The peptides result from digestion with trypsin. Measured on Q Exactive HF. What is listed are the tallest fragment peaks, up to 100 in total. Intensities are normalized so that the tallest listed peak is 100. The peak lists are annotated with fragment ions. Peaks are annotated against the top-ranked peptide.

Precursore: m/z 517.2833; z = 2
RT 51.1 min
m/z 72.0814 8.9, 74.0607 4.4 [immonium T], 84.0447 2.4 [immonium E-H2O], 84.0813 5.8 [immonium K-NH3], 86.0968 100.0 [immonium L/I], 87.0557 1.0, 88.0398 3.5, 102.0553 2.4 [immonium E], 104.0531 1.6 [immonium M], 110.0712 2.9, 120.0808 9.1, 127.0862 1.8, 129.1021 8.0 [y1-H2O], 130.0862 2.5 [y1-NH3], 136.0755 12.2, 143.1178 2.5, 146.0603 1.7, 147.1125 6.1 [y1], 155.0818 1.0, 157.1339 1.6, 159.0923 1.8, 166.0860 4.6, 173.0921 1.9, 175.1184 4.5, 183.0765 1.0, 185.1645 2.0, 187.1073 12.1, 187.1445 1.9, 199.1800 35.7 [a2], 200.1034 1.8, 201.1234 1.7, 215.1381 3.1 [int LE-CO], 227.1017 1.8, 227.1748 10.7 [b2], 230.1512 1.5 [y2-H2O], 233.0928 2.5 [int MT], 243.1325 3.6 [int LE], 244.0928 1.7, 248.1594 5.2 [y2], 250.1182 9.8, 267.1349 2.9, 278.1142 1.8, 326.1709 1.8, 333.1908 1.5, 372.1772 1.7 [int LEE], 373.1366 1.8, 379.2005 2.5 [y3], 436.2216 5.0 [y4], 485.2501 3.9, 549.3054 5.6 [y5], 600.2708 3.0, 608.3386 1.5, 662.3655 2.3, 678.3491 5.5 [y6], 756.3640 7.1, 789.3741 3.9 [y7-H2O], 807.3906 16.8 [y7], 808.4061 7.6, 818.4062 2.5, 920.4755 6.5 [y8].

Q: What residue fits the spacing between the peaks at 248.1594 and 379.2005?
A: The separation is 131.0411, consistent with methionine (M) at residue mass 131.0405.

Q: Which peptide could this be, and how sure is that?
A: ILEELGMTK, 99%

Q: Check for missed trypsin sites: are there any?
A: The peptide contains none.